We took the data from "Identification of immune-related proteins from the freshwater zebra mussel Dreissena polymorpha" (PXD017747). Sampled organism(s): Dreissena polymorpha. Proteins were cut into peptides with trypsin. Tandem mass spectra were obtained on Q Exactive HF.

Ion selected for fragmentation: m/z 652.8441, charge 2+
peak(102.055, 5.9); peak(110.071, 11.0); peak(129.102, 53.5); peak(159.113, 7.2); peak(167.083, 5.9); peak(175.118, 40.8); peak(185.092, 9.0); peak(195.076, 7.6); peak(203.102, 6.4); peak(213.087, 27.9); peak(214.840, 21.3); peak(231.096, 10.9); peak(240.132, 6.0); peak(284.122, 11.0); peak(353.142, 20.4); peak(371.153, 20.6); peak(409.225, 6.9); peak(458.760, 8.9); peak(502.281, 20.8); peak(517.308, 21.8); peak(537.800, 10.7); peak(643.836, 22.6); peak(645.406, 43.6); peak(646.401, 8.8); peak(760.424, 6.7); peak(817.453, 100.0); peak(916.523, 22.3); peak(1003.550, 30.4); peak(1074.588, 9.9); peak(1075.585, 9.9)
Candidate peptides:
#1 ETASVGDKTIQR - near certain
Mods: none
Theoretical neutral mass: 1303.6732 Da
Intensity explained: 74%
Bond coverage: 8 of 11
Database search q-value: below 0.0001
Source protein: Actin-related protein 3 (DPMN_061012, A0A9D4C722)
Precursor neutral mass: 1303.674 Da
Fragment ions: 175.118 -> y1, 517.308 -> y4, 645.406 -> y5, 760.424 -> y6, 817.453 -> y7, 409.225 -> y7^2, 916.523 -> y8, 458.760 -> y8^2, 1003.550 -> y9, 502.281 -> y9^2, 1074.588 -> y10, 537.800 -> y10^2, 231.096 -> b2, 213.087 -> b2-H2O, 284.122 -> b3-H2O, 371.153 -> b4-H2O, 102.055 -> a1, 203.102 -> a2, 643.836 -> p-H2O^2, 1075.585 -> y10 13C